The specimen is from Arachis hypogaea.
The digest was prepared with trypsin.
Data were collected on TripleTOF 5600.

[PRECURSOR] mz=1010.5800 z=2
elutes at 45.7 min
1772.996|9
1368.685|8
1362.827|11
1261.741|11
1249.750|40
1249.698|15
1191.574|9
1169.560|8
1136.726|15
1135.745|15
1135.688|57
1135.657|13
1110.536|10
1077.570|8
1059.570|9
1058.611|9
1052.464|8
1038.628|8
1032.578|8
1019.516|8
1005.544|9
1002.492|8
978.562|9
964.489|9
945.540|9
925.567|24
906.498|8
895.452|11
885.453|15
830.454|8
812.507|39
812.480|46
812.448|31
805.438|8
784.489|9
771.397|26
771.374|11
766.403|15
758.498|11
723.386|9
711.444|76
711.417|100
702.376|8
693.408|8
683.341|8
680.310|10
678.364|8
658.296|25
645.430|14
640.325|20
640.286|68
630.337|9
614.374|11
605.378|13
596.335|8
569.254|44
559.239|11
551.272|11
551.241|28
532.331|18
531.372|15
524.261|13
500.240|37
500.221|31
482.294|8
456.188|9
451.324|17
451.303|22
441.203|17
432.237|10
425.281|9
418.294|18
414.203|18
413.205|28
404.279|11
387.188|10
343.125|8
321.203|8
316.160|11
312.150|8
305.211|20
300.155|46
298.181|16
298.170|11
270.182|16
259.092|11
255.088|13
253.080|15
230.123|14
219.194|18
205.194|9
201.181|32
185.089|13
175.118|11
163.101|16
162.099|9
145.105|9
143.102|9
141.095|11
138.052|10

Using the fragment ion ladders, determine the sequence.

For precursor m/z 1010.5800 and charge 2+: neutral mass 2019.145 Da.

y series, C-terminal end first, starting from the mass of water plus a proton (19.018):
y1 451.324: +432.306 = K(+304.21)
y2 614.374: +163.050 = Y
y3 711.444: +97.070 = P
y4 812.480: +101.036 = T
y5 925.567: +113.087 = L/I
y7 1135.688: +210.121 = a gap that fits L/I + P (order open)
y8 1249.750: +114.062 = N
y9 1362.827: +113.077 = L/I
Between the last y ion and the whole peptide (MH+): 657.33 = an unresolved gap

b series, N-terminal end first, starting from the mass of a proton (1.007):
b2 185.089: +184.082 = a gap that fits P + S (order open)
b3 298.181: +113.092 = L/I
b4 413.205: +115.024 = D
b5 500.240: +87.035 = S
b7 658.296: +158.056 = a gap that fits A + S, or G + T (order open)
b8 771.397: +113.101 = L/I

So far the sequence reads [184.082 Da]LDS[158.056 Da]LN[210.121 Da]LTPYK(itraq8), with masses in place of the unread parts. Read L as L or I.

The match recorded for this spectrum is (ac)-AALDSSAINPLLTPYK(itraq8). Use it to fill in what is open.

(ac)-AA accounts for the 184.082 gap (calc. 184.085).
SA accounts for the 158.056 gap (calc. 158.069).
PL accounts for the 210.121 gap (calc. 210.137).
Whole peptide: calculated 2019.120 Da, measured 2019.145.

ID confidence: secure
Fragment ions: y1 = 451.324, y2 = 614.374, y3 = 711.444, y4 = 812.480, y5 = 925.567, y7 = 1135.688, y8 = 1249.750, y9 = 1362.827, b2 = 185.089, b3 = 298.181, b4 = 413.205, b5 = 500.240, b7 = 658.296, b8 = 771.397, y15-NH3++ = 945.540, b6-H2O = 569.254, b7-H2O = 640.286, b10-H2O = 964.489, b11-H2O = 1077.570, a3 = 270.182, int(ALD) = 300.155, int(ALDS) = 387.188, cleaved tag = 305.211